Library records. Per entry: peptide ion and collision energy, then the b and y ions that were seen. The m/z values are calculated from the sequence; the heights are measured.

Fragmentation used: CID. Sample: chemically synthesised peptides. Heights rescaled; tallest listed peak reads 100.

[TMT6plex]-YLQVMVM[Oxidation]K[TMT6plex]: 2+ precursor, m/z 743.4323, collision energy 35
BEGIN PEAKS
[376.276, 25] "y1"
[393.234, 75] "b1"
[506.318, 75] "b2"
[523.311, 25] "y2"
[634.376, 100] "b3"
[733.445, 50] "b4"
[753.420, 50] "y4"
[852.488, 25] "y5"
[864.485, 75] "b5"
[963.553, 75] "b6"
[980.547, 25] "y6"
[1093.631, 25] "y7"
END PEAKS

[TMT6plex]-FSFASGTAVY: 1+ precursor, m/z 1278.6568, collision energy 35
BEGIN PEAKS
[377.239, 7] "b1"
[464.271, 13] "b2"
[611.339, 23] "b3"
[668.325, 1] "y7"
[682.376, 37] "b4"
[769.408, 28] "b5"
[826.430, 18] "b6"
[902.425, 1] "y9"
[927.477, 50] "b7"
[998.514, 84] "b8"
[1097.583, 100] "b9"
END PEAKS

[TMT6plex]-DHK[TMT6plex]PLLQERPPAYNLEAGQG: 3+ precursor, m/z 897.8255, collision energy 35
BEGIN PEAKS
[345.197, 17] "b1"
[420.261, 13] "b3++"
[482.256, 2] "b2"
[525.329, 8] "b5++"
[581.871, 9] "b6++"
[645.900, 8] "b7++"
[701.341, 6] "y13++"
[710.422, 9] "b8++"
[839.514, 9] "b3"
[851.389, 2] "y8"
[885.525, 4] "b11++"
[921.044, 13] "b12++"
[1002.575, 11] "b13++"
[1059.597, 36] "b14++"
[1105.610, 6] "y18++"
[1116.532, 51] "y11"
[1174.140, 40] "y19++"
[1180.660, 100] "b16++"
[1216.179, 59] "b17++"
[1244.689, 62] "b18++"
[1272.633, 6] "y12"
[1852.955, 4] "y17"
END PEAKS

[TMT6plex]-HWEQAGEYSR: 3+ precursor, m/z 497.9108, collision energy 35
BEGIN PEAKS
[175.119, 2] "y1"
[262.151, 4] "y2"
[277.158, 7] "b2++"
[341.679, 37] "b3++"
[367.229, 22] "b1"
[405.691, 3] "y7++"
[405.708, 100] "b4++"
[425.214, 14] "y3"
[441.227, 58] "b5++"
[469.738, 15] "b6++"
[470.212, 13] "y8++"
[534.259, 7] "b7++"
[553.308, 10] "b2"
[554.257, 13] "y4"
[563.252, 5] "y9++"
[611.278, 47] "y5"
[615.791, 3] "b8++"
[659.307, 3] "b9++"
[682.351, 47] "b3"
[810.410, 17] "b4"
END PEAKS